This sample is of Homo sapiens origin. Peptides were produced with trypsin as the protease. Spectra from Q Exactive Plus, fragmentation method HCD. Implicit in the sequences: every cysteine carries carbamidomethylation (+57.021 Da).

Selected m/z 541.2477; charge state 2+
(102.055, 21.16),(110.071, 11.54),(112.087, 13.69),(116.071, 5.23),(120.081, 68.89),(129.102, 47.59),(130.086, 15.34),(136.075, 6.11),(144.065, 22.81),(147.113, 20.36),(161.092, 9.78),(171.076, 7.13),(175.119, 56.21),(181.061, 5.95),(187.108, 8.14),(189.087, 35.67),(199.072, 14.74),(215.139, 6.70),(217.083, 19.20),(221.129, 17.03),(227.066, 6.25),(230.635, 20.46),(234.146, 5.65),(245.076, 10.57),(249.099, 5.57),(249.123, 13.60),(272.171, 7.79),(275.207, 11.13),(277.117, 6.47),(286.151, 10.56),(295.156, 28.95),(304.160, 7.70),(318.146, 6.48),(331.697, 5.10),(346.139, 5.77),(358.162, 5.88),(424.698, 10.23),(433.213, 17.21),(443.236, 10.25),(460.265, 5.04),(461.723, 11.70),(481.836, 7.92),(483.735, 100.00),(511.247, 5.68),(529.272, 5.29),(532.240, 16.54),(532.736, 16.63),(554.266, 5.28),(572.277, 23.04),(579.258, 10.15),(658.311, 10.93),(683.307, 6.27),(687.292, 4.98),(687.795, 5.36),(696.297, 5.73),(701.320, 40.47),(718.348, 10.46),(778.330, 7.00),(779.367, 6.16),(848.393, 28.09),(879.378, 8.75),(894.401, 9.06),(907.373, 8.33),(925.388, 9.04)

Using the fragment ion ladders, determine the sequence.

A neutral mass of 1080.481 Da follows from the precursor at m/z 541.2477 with charge 2+.

Take water plus a proton (19.018) as the start and read the y series from the C-terminus:
y1 175.119: +156.101 = R
y2 304.160: +129.041 = E
y3 460.265: +156.105 = R
y5 718.348: +258.083 = possibly E + E
From the end of the y ladder to the whole peptide (MH+): 363.14 = residues left unassigned

Reading the b ions from the N-terminus, with a proton (1.007) as the start:
b2 217.083: +216.076 = possibly D + T, or E + S
b? 778.330: +561.247 = residues left unassigned
b? 907.373: +129.043 = E
The last b ion falls 156.10 short of MH+ minus water, which corresponds to R

From b 217.083, y 718.348 and the neutral mass: 147.06 = F

Together the steps give [216.076]F[258.083]RER, with each open stretch written as its mass.

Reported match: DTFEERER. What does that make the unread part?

The gap of 216.076 is DT, calculated 216.075.
The gap of 258.083 is EE, calculated 258.085.
The whole peptide comes to 1080.484 Da, against 1080.481 measured.

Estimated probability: 99%
Identified fragments:
m/z 102.055: immonium E
m/z 112.087: immonium R-17
m/z 120.081: immonium F
m/z 175.119: y1
m/z 189.087: a2
m/z 199.072: b2-18
m/z 217.083: b2
m/z 221.129: int TF-28
m/z 249.123: int TF
m/z 277.117: int FE
m/z 286.151: y2-18
m/z 295.156: y4(2+)
m/z 304.160: y2
m/z 346.139: b3-18
m/z 424.698: y6-17(2+)
m/z 433.213: y6(2+)
m/z 443.236: y3-17
m/z 460.265: y3
m/z 483.735: y7(2+)
m/z 532.240: p-18(2+)
m/z 532.736: p-17(2+)
m/z 572.277: y4-17
m/z 701.320: y5-17
m/z 718.348: y5
m/z 778.330: b6
m/z 848.393: y6-17
m/z 879.378: a7
m/z 907.373: b7